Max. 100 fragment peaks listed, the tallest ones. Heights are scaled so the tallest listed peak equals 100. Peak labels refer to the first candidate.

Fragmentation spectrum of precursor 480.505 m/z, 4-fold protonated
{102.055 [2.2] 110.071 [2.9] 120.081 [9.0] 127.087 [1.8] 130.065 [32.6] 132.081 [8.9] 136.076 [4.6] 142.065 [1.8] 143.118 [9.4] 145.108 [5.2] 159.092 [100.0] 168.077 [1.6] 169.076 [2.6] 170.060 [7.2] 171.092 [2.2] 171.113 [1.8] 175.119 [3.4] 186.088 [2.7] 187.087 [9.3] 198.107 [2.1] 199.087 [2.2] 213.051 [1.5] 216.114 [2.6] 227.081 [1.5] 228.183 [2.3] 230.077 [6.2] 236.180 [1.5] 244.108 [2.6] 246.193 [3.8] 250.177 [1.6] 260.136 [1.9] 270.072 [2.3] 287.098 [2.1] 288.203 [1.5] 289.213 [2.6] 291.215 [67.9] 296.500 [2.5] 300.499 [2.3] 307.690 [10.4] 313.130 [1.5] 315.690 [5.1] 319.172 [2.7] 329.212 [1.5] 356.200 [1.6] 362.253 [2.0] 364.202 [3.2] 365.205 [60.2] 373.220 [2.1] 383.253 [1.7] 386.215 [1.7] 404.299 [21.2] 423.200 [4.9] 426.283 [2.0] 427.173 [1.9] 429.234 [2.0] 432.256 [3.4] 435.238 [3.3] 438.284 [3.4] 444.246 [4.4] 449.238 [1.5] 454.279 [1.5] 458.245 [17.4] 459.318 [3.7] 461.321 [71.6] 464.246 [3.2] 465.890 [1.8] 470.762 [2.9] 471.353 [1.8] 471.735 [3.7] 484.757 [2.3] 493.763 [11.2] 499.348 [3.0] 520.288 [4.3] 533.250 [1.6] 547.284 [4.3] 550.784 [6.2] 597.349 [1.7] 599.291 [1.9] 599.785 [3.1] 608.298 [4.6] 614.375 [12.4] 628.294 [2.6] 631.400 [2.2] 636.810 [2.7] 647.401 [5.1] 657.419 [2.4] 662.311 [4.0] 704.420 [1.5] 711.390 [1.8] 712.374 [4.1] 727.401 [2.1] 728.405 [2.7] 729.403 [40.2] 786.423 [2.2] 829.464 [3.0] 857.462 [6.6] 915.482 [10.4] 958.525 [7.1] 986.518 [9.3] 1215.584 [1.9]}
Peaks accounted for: 143.118 internal GL-CO; 145.108 whole tag; 159.092 imm(W); 171.113 internal GL; 186.088 internal AN; 216.114 internal GW-CO; 230.077 internal ND; 244.108 internal GW; 250.177 b_3 2+; 287.098 internal NDG; 291.215 y_1; 307.690 b_4 2+; 315.690 y_4-NH3 2+; 356.200 b_5-H2O 2+; 365.205 b_5 2+; 383.253 b_2-NH3; 404.299 y_2; 449.238 b_6-H2O 2+; 458.245 b_6 2+; 461.321 y_3; 471.353 a_3; 484.757 b_7-H2O 2+; 493.763 b_7 2+; 499.348 b_3; 550.784 b_8 2+; 597.349 b_4-NH3; 599.291 b_9-H2O 2+; 599.785 b_9-NH3 2+; 608.298 b_9 2+; 614.375 b_4; 628.294 b_10-NH3 2+; 636.810 b_10 2+; 647.401 y_4; 704.420 y_5; 711.390 b_5-H2O; 712.374 b_5-NH3; 729.403 b_5; 915.482 b_6; 958.525 a_7; 986.518 b_7; 1215.584 b_9
Best match: (itraq4)-RVVDDWANDGWGLK(itraq4), 99%
Elemental formula: C81[13C]6H131N23[15N]2O24 | Monoisotopic mass: 1917.9941 Da | Bond coverage: 11 of 13 | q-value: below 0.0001 | From protein: Calnexin (Canx, P35564) | Protein positions: 446-459 | Protein's organism: Mus musculus

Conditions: Organism: Mus musculus. The sample: material: sperm; itraq mix: Cmtm4 knockout and wild type. Protein cleavage by trypsin. The mass spectrometer used for acquisition was Q Exactive.